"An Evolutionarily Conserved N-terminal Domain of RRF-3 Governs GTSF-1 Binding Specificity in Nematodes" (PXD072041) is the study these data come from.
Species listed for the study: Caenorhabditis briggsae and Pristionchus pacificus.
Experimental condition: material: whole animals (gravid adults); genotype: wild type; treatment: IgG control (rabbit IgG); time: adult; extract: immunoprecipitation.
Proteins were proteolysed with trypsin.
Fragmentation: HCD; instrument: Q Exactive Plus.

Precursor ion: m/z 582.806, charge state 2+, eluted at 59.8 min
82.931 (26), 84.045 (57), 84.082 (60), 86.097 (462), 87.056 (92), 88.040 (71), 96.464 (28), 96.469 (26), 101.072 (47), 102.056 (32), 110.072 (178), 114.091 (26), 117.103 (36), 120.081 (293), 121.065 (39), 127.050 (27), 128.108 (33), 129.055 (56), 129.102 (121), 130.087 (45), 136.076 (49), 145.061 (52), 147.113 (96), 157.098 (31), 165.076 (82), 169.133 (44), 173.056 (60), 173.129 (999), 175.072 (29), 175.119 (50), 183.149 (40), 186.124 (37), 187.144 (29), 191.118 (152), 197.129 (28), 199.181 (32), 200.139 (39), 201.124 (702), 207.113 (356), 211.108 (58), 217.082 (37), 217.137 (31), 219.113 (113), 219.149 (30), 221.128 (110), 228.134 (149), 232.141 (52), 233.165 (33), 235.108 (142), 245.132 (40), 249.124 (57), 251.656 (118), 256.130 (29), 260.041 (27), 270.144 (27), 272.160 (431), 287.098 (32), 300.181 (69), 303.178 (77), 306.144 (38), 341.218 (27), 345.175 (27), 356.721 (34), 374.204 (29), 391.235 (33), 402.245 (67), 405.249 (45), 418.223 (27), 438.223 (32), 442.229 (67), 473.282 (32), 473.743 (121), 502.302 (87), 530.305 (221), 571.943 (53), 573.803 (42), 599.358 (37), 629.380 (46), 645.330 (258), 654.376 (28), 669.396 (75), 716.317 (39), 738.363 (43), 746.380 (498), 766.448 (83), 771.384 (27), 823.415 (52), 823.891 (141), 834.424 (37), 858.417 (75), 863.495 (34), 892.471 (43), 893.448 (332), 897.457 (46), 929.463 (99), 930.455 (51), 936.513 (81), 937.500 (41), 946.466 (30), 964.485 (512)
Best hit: SIAFTDGAVAGR (confidence 99%)
PTMs: none; Monoisotopic mass: 1163.5935 Da; Share of listed intensity explained: 60%; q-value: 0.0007; Source protein: FERM domain containing protein (WBGene00099205, A0A2A6BVE8); Position in protein: 2050-2061; Organism: Pristionchus pacificus; Observed mass: 1163.597 Da
Annotated peaks:
ion	m/z
Imm-L/I	86.097
Imm-D	88.040
Imm-F	120.081
internal DG-CO	145.061
internal DG	173.056
a_2	173.129
y_1	175.119
internal AF-CO	191.118
b_2	201.124
internal TD	217.082
internal AF	219.113
internal FT-CO	221.128
internal GAV	228.134
y_2	232.141
internal FT	249.124
b_3	272.160
y_3	303.178
y_4	402.245
y_9-H2O++	438.223
y_5	473.282
y_10-H2O++	473.743
y_6	530.305
p-H2O++	573.803
y_7	645.330
y_8	746.380
y_9	893.448
y_10-H2O	946.466
y_10	964.485